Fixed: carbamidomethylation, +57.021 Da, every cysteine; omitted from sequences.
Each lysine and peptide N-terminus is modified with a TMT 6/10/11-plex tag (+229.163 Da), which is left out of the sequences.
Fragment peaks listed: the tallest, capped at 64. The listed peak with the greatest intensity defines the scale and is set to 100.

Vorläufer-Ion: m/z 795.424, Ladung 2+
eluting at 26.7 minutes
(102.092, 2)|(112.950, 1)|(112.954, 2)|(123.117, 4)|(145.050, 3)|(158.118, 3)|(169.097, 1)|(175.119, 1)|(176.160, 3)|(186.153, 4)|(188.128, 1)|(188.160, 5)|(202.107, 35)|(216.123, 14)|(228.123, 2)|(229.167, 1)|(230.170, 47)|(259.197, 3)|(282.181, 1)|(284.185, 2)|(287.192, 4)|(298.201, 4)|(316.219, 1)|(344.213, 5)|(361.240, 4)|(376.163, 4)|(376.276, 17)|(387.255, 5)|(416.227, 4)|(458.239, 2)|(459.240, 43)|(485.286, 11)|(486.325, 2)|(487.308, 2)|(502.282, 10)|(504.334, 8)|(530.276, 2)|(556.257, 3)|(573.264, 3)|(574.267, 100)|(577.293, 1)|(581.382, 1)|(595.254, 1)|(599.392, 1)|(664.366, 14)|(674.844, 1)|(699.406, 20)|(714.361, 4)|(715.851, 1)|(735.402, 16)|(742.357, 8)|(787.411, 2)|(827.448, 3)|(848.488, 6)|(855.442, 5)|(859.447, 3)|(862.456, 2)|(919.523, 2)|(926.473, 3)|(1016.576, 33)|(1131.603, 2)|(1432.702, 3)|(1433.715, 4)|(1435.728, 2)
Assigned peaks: 169.097 [int(PA)], 230.170 [cleaved tag], 259.197 [a1], 282.181 [int(PAI)], 287.192 [b1], 316.219 [a2], 344.213 [b2], 376.276 [y1], 459.240 [b3], 486.325 [y2-H2O], 487.308 [y2-NH3], 504.334 [y2], 556.257 [b4-H2O], 574.267 [b4], 664.366 [y3], 714.361 [a6], 735.402 [y4], 742.357 [b6], 827.448 [a7], 848.488 [y5], 855.442 [b7], 919.523 [y6], 926.473 [b8], 1016.576 [y7], 1131.603 [y8]
Candidate sequences:
* GGDDPAIACQK 0.99
PTMs: only the fixed ones | Molecular formula: C61[13C]8H114N16[15N]2O22S | Bond coverage: 10 of 10 | Protein's organism: Mus musculus | Residues the ladder does not order: none

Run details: Taxonomy: Mus musculus. Experimental condition: strain: C57BL/6 background; material: tibialis anterior muscle; health: mixed: healthy and Duchenne muscular dystrophy models; time: 80 weeks of age; multiplexed genotypes: wild type, mdx, mdx52 (3 mice each); fraction: IEF fraction 23. Proteins were proteolysed with trypsin. Acquired on Q Exactive with HCD.